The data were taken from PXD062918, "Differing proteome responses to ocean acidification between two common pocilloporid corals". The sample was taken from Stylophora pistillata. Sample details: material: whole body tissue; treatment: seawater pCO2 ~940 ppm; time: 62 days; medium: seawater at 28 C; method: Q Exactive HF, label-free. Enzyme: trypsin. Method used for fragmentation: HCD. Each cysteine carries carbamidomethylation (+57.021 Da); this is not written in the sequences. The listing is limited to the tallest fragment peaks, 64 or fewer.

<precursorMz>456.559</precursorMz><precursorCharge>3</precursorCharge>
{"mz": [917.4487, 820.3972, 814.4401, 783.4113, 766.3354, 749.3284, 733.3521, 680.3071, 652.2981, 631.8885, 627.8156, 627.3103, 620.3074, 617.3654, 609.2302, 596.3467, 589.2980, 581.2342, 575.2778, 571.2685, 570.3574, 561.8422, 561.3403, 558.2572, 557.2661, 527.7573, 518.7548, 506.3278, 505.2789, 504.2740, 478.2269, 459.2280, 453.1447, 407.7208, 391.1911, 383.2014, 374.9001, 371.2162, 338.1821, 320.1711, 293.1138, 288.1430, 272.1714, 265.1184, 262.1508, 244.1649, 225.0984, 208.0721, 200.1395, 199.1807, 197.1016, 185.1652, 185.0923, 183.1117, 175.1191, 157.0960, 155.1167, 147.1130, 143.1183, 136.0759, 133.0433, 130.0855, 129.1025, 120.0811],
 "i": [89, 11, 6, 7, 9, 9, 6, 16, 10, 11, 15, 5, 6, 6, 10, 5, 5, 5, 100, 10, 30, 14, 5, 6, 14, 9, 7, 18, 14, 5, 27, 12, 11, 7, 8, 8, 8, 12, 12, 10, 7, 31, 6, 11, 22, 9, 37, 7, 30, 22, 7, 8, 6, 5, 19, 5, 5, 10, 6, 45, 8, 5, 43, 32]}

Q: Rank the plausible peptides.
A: {"VKYECLPSESR": 0.99}

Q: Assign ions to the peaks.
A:
- immonium C(cam), 133.0433
- immonium Y, 136.0759
- y1+, 175.1191
- y2+, 262.1508
- y5++, 288.1430
- y3+, 391.1911
- internal YEC, 453.1447
- y4+, 478.2269
- y5-H2O+, 557.2661
- y5-NH3+, 558.2572
- y5+, 575.2778
- b5+, 680.3071

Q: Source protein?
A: SUEL-type lectin domain-containing protein (AWC38_SpisGene20500, A0A2B4RFL4), residues 223 to 233.

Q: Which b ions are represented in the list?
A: b5.

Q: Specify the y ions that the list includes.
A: y1, y2, y3, y4 and y5.

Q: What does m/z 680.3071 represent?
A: At m/z 680.3071 the ion is b5+, which denotes the first 5 residues (VKYEC), charge 1+.